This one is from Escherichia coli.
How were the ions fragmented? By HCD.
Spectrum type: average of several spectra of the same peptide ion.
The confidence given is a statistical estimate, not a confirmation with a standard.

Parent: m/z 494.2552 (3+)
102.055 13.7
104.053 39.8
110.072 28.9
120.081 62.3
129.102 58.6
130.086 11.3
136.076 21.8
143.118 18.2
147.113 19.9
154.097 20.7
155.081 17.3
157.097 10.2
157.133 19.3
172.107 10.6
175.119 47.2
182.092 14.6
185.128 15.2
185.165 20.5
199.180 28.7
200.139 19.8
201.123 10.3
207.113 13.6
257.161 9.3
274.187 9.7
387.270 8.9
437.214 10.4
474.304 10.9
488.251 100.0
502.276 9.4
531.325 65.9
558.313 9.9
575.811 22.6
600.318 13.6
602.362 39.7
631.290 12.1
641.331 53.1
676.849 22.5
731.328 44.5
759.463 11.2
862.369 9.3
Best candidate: QAMFRNMAGSLVR
Match confidence: 99%
Chemical formula: C62H105N21O17S2 | Bonds covered: 10 of 12 | Protein match: Large ribosomal subunit protein bL17 (rplQ, P0AG44) | Protein's organism: Escherichia coli
Fragment ions:
- 104.053: immonium M
- 120.081: immonium F
- 172.107: a2
- 175.119: y1
- 182.092: b2-H2O
- 201.123: int. SL
- 257.161: y2-NH3
- 274.187: y2
- 387.270: y3
- 474.304: y4
- 488.251: precursor-H2O+++
- 502.276: y9++
- 531.325: y5
- 575.811: y10++
- 602.362: y6
- 641.331: y11++
- 676.849: y12++
- 731.328: b6-NH3
- 862.369: b7-NH3